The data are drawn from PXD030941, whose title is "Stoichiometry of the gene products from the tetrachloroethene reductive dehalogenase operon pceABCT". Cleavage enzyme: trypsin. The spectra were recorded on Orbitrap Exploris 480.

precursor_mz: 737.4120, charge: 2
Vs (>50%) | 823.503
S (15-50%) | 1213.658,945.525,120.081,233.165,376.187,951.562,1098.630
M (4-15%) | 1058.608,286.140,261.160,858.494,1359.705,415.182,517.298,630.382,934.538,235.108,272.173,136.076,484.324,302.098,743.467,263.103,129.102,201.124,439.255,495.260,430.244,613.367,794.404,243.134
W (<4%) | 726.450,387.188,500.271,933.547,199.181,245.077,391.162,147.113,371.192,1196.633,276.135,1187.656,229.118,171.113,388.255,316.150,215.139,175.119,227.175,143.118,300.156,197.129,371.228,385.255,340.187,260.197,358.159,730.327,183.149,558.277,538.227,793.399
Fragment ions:
120.081 Imm-F
175.119 y1
201.124 internal ID-28
215.139 internal LE-28
229.118 internal ID
233.165 a2
235.108 internal DF-28
243.134 internal LE
261.160 b2
263.103 internal DF
272.173 y2
276.135 internal FQ
340.187 internal PLE
376.187 b3
385.255 y3
391.162 internal DFQ
439.255 internal PLEV
484.324 y4
613.367 y5
726.450 y6
823.503 y7
933.547 y8-18
934.538 y8-17
951.562 y8
1098.630 y9
1196.633 y10-17
1213.658 y10
Sequence: FIDFQPLEVIPR
Reliability: 99%
Modifications: none
Formula: C71H108N16O18
Calculated mass: 1472.8028 Da
Matched intensity: 64%
Bonds covered: 10 of 11
Measured neutral mass: 1472.809 Da
Residues whose order the peaks leave open: F1-I2